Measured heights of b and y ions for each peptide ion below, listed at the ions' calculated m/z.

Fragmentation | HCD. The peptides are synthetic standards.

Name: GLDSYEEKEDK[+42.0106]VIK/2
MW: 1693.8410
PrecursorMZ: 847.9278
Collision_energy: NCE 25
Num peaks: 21
147.1128 23 y1
171.1128 5 b2
260.1969 35 y2
286.1397 6 b3
373.1718 7 b4
529.3708 23 y4
644.3978 7 y5
668.7988 30 b11++
705.3616 100 y11++
718.3330 24 b12++
762.8751 65 y12++
773.4404 18 y6
794.3203 17 b7
901.5353 28 y7
1030.5779 27 y8
1159.6205 40 y9
1166.4847 24 b10
1322.6838 7 y10
1336.5903 17 b11
1435.6587 39 b12
1548.7428 17 b13

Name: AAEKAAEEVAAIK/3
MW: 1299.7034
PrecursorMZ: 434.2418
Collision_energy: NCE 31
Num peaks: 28
143.0815 45 b2
147.1128 52 y1
201.6392 2 y4++
251.1734 4 y5++
260.1969 37 y2
271.6503 1 b6++
272.1241 7 b3
331.2340 38 y3
336.1716 4 b7++
400.2191 26 b4
400.6929 4 b8++
402.2711 100 y4
450.2271 1 b9++
471.2562 17 b5
501.3395 43 y5
515.3006 31 y10++
542.2933 20 b6
579.8219 16 y11++
615.3405 29 y12++
630.3821 31 y6
671.3359 21 b7
759.4247 14 y7
800.3785 26 b8
830.4618 24 y8
899.4469 5 b9
901.4989 35 y9
970.4840 3 b10
1029.5939 3 y10

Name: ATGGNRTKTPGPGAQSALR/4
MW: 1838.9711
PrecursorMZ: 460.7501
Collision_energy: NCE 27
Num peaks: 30
173.0921 19 b2
175.1190 7 y1
223.6397 3 y4++
287.6690 3 y5++
288.2030 8 y2
359.2401 14 y3
380.2036 4 b12+++
399.2108 2 b13+++
400.2247 9 y8++
422.8898 3 b14+++
428.5737 1 y13+++
444.2383 2 b9++
446.2722 56 y4
477.2618 15 y10++
521.2755 6 b11++
527.7856 2 y11++
537.6289 3 y16+++
556.6360 100 y17+++
569.8018 3 b12++
574.3307 18 y5
590.3186 48 y18+++
598.3126 13 b13++
633.8311 16 b14++
642.3569 6 y13++
645.3679 3 y6
697.8604 4 b15++
702.3893 6 y7
799.4421 2 y8
856.4636 2 y9
953.5163 2 y10

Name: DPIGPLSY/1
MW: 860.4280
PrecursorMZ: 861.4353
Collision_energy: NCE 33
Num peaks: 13
182.0812 6 y1
213.0870 22 b2
269.1132 48 y2
326.1711 19 b3
382.1973 13 y3
383.1925 55 b4
479.2500 100 y4
480.2453 55 b5
536.2715 49 y5
593.3293 30 b6
649.3555 4 y6
680.3614 20 b7
746.4083 7 y7

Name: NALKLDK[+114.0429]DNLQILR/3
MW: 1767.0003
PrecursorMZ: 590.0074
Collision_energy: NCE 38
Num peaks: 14
175.1190 68 y1
186.0873 37 b2
288.2030 34 y2
299.1714 23 b3
401.2871 49 y3
529.3456 100 y4
642.4297 44 y5
735.4254 14 y11++
756.4727 29 y6
827.4860 12 y13++
871.4996 40 y7
1113.6375 13 y8
1228.6644 20 y9
1341.7485 8 y10

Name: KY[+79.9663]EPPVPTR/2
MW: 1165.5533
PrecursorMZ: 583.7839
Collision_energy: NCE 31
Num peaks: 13
175.1190 8 y1
333.7003 4 y6++
372.1319 16 b2
373.2194 30 y3
472.2878 3 y4
501.1745 26 b3
569.3406 18 y5
598.2272 4 b4
666.3933 100 y6
794.3484 15 b6
795.4359 20 y7
992.4489 1 b8
1038.4656 27 y8

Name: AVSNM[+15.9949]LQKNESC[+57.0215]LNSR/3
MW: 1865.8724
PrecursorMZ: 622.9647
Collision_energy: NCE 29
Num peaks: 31
171.1128 28 b2
175.1190 3 y1
258.1448 5 b3
262.1510 4 y2
325.1580 2 y5++
368.6740 2 y6++
372.1878 2 b4
376.1939 12 y3
489.2780 15 y4
501.7555 2 b9++
519.2231 4 b5
554.2642 18 y9++
566.2768 6 b10++
609.7928 12 b11++
618.2935 7 y10++
649.3086 22 y5
674.8355 13 y11++
736.3406 40 y6
748.3532 14 y12++
760.3658 4 b7
805.3747 13 y13++
848.8907 100 y14++
865.3832 13 y7
888.4608 2 b8
898.4249 3 y15++
979.4261 17 y8
1002.5037 1 b9
1107.5211 6 y9
1218.5784 1 b11
1235.5797 3 y10
1348.6638 1 y11

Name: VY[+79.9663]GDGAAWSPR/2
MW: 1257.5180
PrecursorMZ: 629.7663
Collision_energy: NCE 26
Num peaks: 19
175.1190 3 y1
272.1717 23 y2
343.1053 76 b2
359.2037 52 y3
400.1268 11 b3
515.1537 19 b4
545.2831 32 y4
572.1752 4 b5
580.2321 5 y10++
616.3202 42 y5
643.2123 10 b6
687.3573 10 y6
714.2495 11 b7
744.3787 33 y7
859.4057 15 y8
900.3287 10 b8
916.4272 100 y9
987.3608 4 b9
1159.4568 32 y10

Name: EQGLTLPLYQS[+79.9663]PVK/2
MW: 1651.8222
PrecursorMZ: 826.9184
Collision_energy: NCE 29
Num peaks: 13
147.1128 3 y1
258.1085 8 b2
315.1299 9 b3
428.2140 5 b4
506.2492 5 y8++
510.2323 3 y4
529.2617 4 b5
642.3457 4 b6
801.3542 5 y6
1011.4911 100 y8
1124.5752 17 y9
1225.6228 26 y10
1395.7284 13 y12

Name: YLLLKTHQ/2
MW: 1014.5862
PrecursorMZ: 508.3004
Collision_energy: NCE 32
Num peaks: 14
147.0764 20 y1
277.1547 66 b2
284.1353 33 y2
313.6847 4 y5++
370.2267 27 y6++
385.1830 32 y3
390.2387 14 b3
426.7687 20 y7++
513.2780 41 y4
626.3621 62 y5
732.4655 3 b6
739.4461 100 y6
852.5302 15 y7
869.5244 6 b7

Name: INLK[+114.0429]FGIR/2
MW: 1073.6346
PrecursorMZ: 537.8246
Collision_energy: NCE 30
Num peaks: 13
175.1190 32 y1
228.1343 78 b2
288.2030 8 y2
341.2183 10 b3
345.2245 33 y3
424.2610 43 y6++
481.2825 34 y7++
492.2929 93 y4
583.3562 5 b4
730.4246 6 b5
734.4308 75 y5
847.5148 100 y6
961.5578 71 y7

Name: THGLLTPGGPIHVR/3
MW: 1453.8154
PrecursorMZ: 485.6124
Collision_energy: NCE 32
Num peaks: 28
175.1190 11 y1
206.1268 6 y3++
239.1139 40 b2
274.1874 10 y2
296.1353 16 b3
311.1952 19 y5++
312.1792 3 b6++
339.7059 19 y6++
368.2166 6 y7++
389.2163 3 b8++
409.2194 23 b4
411.2463 35 y3
416.7430 100 y8++
466.2534 3 b10++
467.2669 11 y9++
522.3035 29 b5
524.3303 15 y4
608.8617 1 y12++
621.3831 31 y5
623.3511 25 b6
678.4045 23 y6
735.4260 63 y7
777.4254 1 b8
832.4788 76 y8
834.4468 10 b9
933.5265 5 y9
1044.5836 1 b11
1046.6106 1 y10

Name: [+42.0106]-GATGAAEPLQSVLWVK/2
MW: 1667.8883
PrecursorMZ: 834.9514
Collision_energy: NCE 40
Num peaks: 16
147.1128 18 y1
171.0764 17 b2
246.1812 20 y2
272.1241 19 b3
329.1456 100 b4
400.1827 72 b5
432.2605 22 y3
471.2198 10 b6
545.3446 20 y4
644.4130 5 y5
731.4450 8 y6
859.5036 4 y7
972.5877 2 y8
1069.6405 13 y9
1198.6830 1 y10
1269.7201 2 y11

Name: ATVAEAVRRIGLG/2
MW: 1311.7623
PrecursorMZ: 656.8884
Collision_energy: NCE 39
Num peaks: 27
173.0921 100 b2
189.1234 13 y2
246.1448 6 y3
272.1605 62 b3
336.2192 3 y6++
343.1976 28 b4
359.2289 3 y4
385.7534 4 y7++
421.2720 72 y8++
472.2402 10 b5
477.7776 28 b9++
485.7932 10 y9++
515.3300 35 y5
521.3118 17 y10++
543.2773 4 b6
562.8304 15 b11++
570.8460 21 y11++
619.3724 8 b12++
621.3699 18 y12++
671.4311 4 y6
798.4468 6 b8
841.5366 10 y8
954.5479 27 b9
970.5792 10 y9
1041.6163 14 y10
1124.6534 15 b11
1140.6848 4 y11